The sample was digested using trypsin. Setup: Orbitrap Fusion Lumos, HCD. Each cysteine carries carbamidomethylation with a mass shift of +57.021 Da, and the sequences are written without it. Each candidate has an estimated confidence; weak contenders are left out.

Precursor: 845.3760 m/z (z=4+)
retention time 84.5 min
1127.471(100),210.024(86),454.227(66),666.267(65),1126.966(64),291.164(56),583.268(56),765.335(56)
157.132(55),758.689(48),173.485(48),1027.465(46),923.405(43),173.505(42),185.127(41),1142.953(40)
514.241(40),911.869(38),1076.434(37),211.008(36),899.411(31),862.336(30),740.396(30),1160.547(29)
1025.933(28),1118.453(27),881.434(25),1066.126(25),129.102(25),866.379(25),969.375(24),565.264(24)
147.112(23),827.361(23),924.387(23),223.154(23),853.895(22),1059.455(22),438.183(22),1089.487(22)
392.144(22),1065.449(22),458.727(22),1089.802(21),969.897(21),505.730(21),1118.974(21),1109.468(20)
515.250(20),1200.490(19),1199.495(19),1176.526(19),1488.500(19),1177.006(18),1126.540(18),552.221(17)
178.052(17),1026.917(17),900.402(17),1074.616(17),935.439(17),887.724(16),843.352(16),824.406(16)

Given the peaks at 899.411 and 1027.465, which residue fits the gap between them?
A residue mass of 128.059, that of glutamine (Q), matches the observed gap of 128.054.

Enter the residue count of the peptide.
Length: 29 residues.

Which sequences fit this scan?
#1 LADNQNKDQVTTLDVHVCDCEGTVNNCMK (99%)

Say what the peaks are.
129.102 y1-H2O, 147.112 y1, 157.132 a2, 185.127 b2, 438.183 y3, 505.730 b9-NH3²⁺, 514.241 b9²⁺, 552.221 y4, 666.267 y5, 765.335 y6, 827.361 y21³⁺, 862.336 y14²⁺, 866.379 y7, 899.411 b8, 911.869 y15²⁺, 923.405 y8, 969.375 y16²⁺, 1025.933 y17²⁺, 1027.465 b9, 1065.449 y27³⁺, 1076.434 y18²⁺, 1118.453 y19-NH3²⁺, 1126.540 b10, 1126.966 y19²⁺, 1127.471 y19²⁺ isotope

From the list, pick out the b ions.
b2, b8, b9 and b10.

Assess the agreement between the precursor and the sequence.
The error is +0.1 ppm, given a calculated m/z of 845.3759.